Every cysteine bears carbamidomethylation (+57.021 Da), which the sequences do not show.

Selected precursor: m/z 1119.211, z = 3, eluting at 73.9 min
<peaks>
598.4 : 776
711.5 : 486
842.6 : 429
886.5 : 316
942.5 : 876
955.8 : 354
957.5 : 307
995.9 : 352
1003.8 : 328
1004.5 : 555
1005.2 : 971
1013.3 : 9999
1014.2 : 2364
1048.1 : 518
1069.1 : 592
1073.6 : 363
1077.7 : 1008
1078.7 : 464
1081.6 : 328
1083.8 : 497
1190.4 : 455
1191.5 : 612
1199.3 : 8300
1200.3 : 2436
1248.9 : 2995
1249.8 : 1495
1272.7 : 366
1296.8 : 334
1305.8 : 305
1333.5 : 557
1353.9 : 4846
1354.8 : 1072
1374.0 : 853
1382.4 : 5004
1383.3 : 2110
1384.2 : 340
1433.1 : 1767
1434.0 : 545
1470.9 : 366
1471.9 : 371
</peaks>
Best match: VDYNTGPIVWGEPGTNGQHAFYQLIHQGTR
Assignment confidence: highly likely
Modified residues: none
Theoretical neutral mass: 3354.6170 Da
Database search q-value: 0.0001
From protein: Glucose-6-phosphate isomerase (GPI, A0A8V0XXA9)
Observed mass: 3354.611 Da
Ions assigned: 598.4 y5; 711.5 y6; 1470.9 y12; 1013.3 y18^2; 1077.7 y19^2; 1199.3 y21^2; 1248.9 y22^2; 1353.9 y24^2; 1382.4 y25^2; 1433.1 y26^2; 942.5 b9-NH3; 1471.9 y12 M+1

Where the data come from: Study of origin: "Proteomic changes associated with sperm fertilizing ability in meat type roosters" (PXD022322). The material is from Gallus gallus. Sample details: material: spermatozoa. Enzymatic digestion was performed using trypsin. The data come from LTQ Orbitrap Velos. The fragment scans are low resolution (about ±0.5 m/z).